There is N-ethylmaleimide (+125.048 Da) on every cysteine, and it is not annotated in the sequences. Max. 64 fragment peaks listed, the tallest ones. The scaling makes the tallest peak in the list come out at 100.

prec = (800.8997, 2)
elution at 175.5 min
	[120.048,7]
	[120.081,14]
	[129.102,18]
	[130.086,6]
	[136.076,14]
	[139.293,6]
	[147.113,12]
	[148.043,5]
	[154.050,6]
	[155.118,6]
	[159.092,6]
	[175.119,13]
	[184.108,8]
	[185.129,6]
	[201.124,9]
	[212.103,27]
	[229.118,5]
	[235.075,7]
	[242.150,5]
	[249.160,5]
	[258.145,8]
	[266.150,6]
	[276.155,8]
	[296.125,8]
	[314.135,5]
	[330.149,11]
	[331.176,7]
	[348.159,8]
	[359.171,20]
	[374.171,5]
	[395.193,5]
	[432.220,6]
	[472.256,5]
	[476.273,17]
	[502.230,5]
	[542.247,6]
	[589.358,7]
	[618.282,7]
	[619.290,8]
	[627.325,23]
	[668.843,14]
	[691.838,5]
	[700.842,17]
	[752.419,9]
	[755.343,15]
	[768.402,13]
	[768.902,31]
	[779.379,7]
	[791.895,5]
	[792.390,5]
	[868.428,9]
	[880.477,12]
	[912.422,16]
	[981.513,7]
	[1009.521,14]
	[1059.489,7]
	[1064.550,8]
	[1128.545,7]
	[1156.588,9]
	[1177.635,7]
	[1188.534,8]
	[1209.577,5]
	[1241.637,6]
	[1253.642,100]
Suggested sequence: LSM(ox)PFEQYLSLEK
Match confidence: confident, 99%
Chemical formula: C73H113N15O23S; Calculated mass: 1599.7854 Da; Mass error: -0.4 ppm; Source protein: Protein tudor (tud, P25823); Residues: 767-779; Observed mass: 1599.785 Da; Order taken from the database: L1-S2, S10-L11
Fragment assignments:
m/z 120.081: imm. F
m/z 129.102: y1-H2O+
m/z 130.086: y1-NH3+
m/z 136.076: imm. Y
m/z 147.113: y1+
m/z 201.124: b2+
m/z 235.075: SM(ox) internal
m/z 258.145: y2-H2O+
m/z 276.155: y2+
m/z 330.149: b3-H2O+
m/z 348.159: b3+
m/z 374.171: PFE internal
m/z 476.273: y4+
m/z 502.230: PFEQ internal
m/z 589.358: y5+
m/z 627.325: y10++
m/z 668.843: y11-CH4SO++
m/z 691.838: y11-H2O++
m/z 700.842: y11++
m/z 752.419: y6+
m/z 768.902: parent-CH4SO++
m/z 791.895: parent-H2O++
m/z 792.390: parent-NH3++
m/z 880.477: y7+
m/z 1009.521: y8+
m/z 1156.588: y9+
m/z 1253.642: y10+

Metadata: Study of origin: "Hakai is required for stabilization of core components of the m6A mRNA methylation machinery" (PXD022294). Sample organism: Drosophila melanogaster. Recorded for this sample: strain: S2R+; material: cells; genotype: control knockdown (lacZ dsRNA). Proteins were digested with trypsin. Fragmentation: HCD; instrument: Q Exactive Plus.